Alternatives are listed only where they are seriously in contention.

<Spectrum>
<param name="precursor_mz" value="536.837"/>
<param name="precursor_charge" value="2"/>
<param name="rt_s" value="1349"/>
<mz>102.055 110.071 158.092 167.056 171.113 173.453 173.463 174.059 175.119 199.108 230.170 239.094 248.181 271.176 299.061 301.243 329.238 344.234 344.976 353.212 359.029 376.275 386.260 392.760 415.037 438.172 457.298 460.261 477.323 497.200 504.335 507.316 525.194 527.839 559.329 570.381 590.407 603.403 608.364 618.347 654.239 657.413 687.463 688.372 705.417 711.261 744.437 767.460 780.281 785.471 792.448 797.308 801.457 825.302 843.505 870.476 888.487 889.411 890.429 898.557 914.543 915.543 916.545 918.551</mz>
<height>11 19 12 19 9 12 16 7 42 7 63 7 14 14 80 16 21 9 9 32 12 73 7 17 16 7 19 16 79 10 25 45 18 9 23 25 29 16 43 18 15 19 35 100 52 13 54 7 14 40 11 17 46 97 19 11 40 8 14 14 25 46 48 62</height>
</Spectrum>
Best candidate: (tmt)-VGALSQLR
ID confidence: 99%
Mods: a TMT 6/10/11-plex tag on the N-terminus | Theoretical neutral mass: 1071.6603 Da | Explained intensity: 20% | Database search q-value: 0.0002 | Protein: Protein MENT (MENT, Q9BUN1) | Organism: Homo sapiens | Order not shown by the fragments: none
Assignments: 158.092 y(1)-NH3 | 175.119 y(1) | 230.170 tag ion | 271.176 y(2)-NH3 | 301.243 a(1) | 329.238 b(1) | 386.260 b(2) | 457.298 b(3) | 570.381 b(4) | 657.413 b(5) | 744.437 y(7) | 767.460 b(6)-H2O | 785.471 b(6) | 898.557 b(7)

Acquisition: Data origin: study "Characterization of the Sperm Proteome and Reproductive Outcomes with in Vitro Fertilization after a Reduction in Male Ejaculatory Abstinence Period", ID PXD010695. Sample from Homo sapiens. Sample details: material: sperm from semen; clinical group: normal. Peptides were produced with trypsin as the protease. The instrument was Orbitrap Fusion, and the fragmentation method was HCD.